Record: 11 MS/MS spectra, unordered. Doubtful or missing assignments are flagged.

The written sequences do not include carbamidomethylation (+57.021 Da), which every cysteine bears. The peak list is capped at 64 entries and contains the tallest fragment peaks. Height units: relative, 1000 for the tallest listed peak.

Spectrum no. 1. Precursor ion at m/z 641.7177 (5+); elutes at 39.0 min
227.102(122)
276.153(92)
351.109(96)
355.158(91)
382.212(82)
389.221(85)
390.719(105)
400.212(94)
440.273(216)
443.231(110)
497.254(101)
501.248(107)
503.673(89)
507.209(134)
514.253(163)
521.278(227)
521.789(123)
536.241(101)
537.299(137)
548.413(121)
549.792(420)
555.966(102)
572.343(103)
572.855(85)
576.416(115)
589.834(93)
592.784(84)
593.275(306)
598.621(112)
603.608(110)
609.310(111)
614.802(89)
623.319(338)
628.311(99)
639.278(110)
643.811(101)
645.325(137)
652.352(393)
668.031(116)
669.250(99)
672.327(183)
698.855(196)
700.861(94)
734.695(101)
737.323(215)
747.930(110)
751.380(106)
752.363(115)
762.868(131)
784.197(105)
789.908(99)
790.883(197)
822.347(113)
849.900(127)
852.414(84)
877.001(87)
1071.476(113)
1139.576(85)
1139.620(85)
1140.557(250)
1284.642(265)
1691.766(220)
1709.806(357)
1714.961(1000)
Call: VLFDAVCNHLNLVEGDYFGLEFPDHRK (confidence 90%)
What each peak is:
400.21,y6++
440.27,y3+
521.28,y8++
537.30,y4-H2O+
549.79,y9++
614.80,y10-NH3++
623.32,y10++
652.35,y5+
698.86,b12++
790.88,y13++
1691.77,y14-H2O+
1709.81,y14+

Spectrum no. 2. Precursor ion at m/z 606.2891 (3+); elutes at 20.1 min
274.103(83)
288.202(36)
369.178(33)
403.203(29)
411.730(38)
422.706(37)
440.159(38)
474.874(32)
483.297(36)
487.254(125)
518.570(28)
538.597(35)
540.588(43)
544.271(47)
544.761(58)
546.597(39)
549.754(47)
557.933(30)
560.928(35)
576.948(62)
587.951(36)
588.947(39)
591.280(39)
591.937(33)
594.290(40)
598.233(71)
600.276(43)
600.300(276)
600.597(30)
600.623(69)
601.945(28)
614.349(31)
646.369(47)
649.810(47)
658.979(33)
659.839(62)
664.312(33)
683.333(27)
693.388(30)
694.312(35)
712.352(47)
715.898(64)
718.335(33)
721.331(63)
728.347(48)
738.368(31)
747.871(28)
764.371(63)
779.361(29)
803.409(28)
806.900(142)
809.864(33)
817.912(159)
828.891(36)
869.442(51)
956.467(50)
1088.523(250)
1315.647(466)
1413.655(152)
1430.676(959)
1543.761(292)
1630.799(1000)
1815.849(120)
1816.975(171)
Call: GESLDNLDSQRPGSWR (confidence 90%)
What each peak is:
274.10,b3+
369.18,b4-H2O+
487.25,y8++
544.27,y14+++
544.76,y9++
649.81,y11-NH3++
806.90,y14-H2O++
869.44,y7-NH3+
956.47,y8-NH3+
1088.52,y9+
1315.65,y11+
1413.66,y12-NH3+
1430.68,y12+
1543.76,y13+
1630.80,y14+

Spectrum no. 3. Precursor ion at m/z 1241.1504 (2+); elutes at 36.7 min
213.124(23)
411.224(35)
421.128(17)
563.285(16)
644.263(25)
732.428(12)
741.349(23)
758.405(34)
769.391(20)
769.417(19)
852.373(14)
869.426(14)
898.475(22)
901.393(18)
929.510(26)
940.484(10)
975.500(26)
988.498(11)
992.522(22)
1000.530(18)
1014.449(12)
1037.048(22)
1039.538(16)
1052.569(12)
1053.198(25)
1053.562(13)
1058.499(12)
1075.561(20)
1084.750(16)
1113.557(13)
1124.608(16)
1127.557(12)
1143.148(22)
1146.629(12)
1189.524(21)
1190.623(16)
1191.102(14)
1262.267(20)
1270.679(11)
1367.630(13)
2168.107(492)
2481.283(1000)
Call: AELPPPYTAIASPGTSGIPVINCR (confidence 90%)
What each peak is:
411.22,b4+
758.41,y6+
869.43,b8+
940.48,b9+
1053.56,b10+
1075.56,y21-H2O++
1124.61,b11+
1270.68,y12+
2168.11,y21+
2481.28,prec+

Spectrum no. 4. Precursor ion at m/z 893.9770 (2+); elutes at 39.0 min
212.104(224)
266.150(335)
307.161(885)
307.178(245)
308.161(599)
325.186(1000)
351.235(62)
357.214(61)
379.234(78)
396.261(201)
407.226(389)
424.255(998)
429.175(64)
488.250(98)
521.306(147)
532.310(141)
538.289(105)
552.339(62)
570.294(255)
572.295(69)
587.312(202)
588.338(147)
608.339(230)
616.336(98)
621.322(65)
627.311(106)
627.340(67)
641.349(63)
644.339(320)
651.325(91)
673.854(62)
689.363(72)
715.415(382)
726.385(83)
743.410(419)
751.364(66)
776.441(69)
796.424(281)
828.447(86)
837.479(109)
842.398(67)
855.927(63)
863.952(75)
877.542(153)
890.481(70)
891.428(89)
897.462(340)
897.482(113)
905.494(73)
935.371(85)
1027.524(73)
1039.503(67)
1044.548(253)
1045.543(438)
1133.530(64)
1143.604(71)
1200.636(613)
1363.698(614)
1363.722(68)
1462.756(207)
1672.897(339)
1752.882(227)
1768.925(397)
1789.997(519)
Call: NPIVYGVFTTSSNIFK (confidence 99%)
What each peak is:
212.10,b2+
307.18,b3-H2O+
308.16,b3-NH3+
325.19,b3+
396.26,a4+
407.23,b4-NH3+
424.26,b4+
521.31,y4+
570.29,b5-NH3+
572.30,y10++
587.31,b5+
608.34,y5+
627.31,b6-NH3+
644.34,b6+
715.42,a7+
726.39,b7-NH3+
743.41,b7+
796.42,y7+
828.45,y15-NH3++
890.48,b8+
897.46,y8+
1027.52,y9-NH3+
1044.55,y9+
1143.60,y10+
1200.64,y11+
1363.70,y12+
1462.76,y13+
1672.90,y15+

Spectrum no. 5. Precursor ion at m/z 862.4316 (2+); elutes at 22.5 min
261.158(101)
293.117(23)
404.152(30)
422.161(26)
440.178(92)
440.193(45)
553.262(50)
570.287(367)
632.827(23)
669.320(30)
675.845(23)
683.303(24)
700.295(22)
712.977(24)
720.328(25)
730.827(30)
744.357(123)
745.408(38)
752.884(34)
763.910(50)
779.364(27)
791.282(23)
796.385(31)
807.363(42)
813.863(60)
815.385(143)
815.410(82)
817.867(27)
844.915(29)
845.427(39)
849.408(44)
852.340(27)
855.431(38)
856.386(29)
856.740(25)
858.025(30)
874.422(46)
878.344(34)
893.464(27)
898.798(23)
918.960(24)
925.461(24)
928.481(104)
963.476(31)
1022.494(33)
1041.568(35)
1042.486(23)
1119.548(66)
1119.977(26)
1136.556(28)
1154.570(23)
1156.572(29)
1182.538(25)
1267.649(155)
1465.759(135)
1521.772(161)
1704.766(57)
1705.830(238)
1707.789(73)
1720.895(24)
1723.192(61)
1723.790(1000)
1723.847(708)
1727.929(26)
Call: SNGPTPELLASSPPDNK (confidence 99%)
What each peak is:
261.16,y2+
440.18,b5-NH3+
553.26,y5-NH3+
570.29,y5+
675.85,y13-H2O++
683.30,b7+
744.36,y7+
752.88,y15-H2O++
779.36,b8-NH3+
796.39,b8+
815.39,y8+
928.48,y9+
963.48,b10-NH3+
1041.57,y10+
1136.56,b12-H2O+
1154.57,b12+
1267.65,y12+
1465.76,y14+
1723.85,prec+

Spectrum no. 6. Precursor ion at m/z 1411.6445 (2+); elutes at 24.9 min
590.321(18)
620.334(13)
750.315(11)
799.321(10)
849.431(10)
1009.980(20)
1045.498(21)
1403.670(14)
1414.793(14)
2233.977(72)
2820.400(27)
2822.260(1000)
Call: ALYLEPSDGVSPTQETGEAQSQDDER (confidence 60%)
What each peak is:
590.32,b5+
2822.26,prec+

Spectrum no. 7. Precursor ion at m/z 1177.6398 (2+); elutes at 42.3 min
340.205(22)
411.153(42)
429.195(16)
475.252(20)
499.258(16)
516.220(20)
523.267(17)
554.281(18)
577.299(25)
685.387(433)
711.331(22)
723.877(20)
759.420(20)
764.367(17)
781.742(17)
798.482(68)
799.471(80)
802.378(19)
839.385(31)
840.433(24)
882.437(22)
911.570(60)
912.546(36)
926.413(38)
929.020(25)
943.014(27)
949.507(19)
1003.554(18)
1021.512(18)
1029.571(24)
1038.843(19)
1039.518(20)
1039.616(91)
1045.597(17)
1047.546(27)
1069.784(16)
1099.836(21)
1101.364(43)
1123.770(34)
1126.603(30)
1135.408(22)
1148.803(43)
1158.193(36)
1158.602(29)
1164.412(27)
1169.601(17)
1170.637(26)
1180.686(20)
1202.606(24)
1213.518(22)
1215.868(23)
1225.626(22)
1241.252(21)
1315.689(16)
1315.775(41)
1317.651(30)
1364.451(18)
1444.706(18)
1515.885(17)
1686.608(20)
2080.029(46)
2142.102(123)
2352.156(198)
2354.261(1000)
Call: VLGGDGPDQSIYIGAIIPLGAAEK (confidence 90%)
What each peak is:
475.25,y5+
499.26,b6+
685.39,y7+
711.33,b8+
798.48,y8+
839.39,b9+
911.57,y9+
926.41,b10+
1021.51,b11-H2O+
1039.52,b11+
1039.62,y11+
1315.78,y13+
1515.89,y15+
2142.10,y22+
2354.26,prec+

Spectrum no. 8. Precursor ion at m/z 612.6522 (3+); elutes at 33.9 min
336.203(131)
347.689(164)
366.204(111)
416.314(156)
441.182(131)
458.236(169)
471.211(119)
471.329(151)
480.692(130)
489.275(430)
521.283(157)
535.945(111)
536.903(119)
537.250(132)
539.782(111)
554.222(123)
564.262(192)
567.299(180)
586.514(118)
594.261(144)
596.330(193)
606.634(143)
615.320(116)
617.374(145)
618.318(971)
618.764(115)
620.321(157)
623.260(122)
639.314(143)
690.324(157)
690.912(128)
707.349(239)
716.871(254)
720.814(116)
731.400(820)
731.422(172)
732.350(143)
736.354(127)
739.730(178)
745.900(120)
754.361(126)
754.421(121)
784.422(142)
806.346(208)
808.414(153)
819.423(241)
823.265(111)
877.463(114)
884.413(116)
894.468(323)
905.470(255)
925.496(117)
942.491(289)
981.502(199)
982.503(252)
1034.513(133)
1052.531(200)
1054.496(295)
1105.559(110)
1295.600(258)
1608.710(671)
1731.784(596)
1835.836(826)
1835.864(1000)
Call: EKEINGLASYLENLSR (confidence 90%)
What each peak is:
366.20,y6++
489.28,y4+
618.32,y5+
716.87,y13-NH3++
731.40,y6+
784.42,b7+
894.47,y7+
942.49,b9+
981.50,y8+
1034.51,y9-H2O+
1052.53,y9+
1105.56,b10+

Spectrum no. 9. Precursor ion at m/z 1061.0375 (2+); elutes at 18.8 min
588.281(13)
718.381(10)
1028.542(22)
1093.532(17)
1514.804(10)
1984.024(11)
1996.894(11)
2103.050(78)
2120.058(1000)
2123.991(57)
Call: HPELLQPYDPEKNEVNAK (confidence 60%)
What each peak is:
718.38,b6+
1028.54,y9+
1093.53,b9+
1984.02,y17+

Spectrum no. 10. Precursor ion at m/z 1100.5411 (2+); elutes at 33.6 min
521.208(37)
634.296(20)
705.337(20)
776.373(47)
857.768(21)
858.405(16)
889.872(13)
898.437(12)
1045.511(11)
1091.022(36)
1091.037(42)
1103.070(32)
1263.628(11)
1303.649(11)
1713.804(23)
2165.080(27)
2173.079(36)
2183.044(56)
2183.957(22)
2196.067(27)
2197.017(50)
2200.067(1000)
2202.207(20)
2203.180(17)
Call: GPVLNNTSDVAQDIAAICDAR (confidence 90%)
What each peak is:
521.21,y4+
634.30,y5+
705.34,y6+
776.37,y7+
898.44,b9+
2200.07,prec+

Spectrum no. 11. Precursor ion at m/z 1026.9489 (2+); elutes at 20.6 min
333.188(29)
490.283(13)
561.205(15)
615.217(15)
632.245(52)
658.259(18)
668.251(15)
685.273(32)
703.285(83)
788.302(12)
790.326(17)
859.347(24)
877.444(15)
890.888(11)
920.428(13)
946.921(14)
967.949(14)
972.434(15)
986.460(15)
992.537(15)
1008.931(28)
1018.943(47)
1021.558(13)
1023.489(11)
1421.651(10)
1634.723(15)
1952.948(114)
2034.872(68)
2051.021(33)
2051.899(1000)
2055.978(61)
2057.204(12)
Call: GSQCQAASSGNECNLGVWK (confidence 90%)
What each peak is:
333.19,y2+
561.21,b5+
615.22,b6-NH3+
632.25,b6+
685.27,b7-H2O+
703.29,b7+
790.33,b8+
859.35,b9-H2O+
890.89,y16++
1421.65,y13+

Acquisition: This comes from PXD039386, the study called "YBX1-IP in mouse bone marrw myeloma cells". The sample was sourced from Mus musculus. Recorded for this sample: material: bone marrow myeloma cells; treatment: immunoprecipitation with anti-YBX1 antibody; extract: YBX1 immunoprecipitate, in-gel trypsin digest. The protease here was trypsin. Run on Q Exactive HF, fragmented with CID.